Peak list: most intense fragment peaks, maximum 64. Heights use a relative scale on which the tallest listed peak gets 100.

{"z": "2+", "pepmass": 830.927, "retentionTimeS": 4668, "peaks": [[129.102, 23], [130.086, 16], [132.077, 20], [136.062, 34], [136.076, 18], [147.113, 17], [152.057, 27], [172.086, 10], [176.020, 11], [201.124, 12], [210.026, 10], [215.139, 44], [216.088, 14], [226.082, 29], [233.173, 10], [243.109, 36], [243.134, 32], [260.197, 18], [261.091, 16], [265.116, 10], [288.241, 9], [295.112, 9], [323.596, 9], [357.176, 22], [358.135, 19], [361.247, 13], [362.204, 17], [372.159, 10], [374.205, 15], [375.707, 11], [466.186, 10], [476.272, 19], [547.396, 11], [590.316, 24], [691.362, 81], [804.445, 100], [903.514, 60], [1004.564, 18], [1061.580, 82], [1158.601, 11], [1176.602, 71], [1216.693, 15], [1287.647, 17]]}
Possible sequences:
  LENQDGTVITNDTLK (confidence 50%)
  IENQDGTVITNDTLK (confidence 50%)
Neutral mass: 1659.839 Da
Peaks accounted for under the best match: 147.113 = y1, 260.197 = y2, 361.247 = y3, 476.272 = y4, 590.316 = y5, 691.362 = y6, 804.445 = y7, 903.514 = y8, 1004.564 = y9, 1061.580 = y10, 1176.602 = y11, 243.134 = b2, 357.176 = b3, 129.102 = y1-18, 130.086 = y1-17, 1158.601 = y11-18, 1287.647 = y12-17, 215.139 = a2, 201.124 = TV internal, 243.109 = NQ internal, 358.135 = NQD internal

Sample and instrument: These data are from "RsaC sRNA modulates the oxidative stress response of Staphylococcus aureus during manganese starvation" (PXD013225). Sample species: Staphylococcus aureus. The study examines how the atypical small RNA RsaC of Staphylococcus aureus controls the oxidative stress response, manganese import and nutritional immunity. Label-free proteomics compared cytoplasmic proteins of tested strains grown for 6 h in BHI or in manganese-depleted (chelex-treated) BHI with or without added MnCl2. Recorded for this sample: material: cytoplasmic proteins; method: label-free nanoLC-MS/MS. The protease used was trypsin.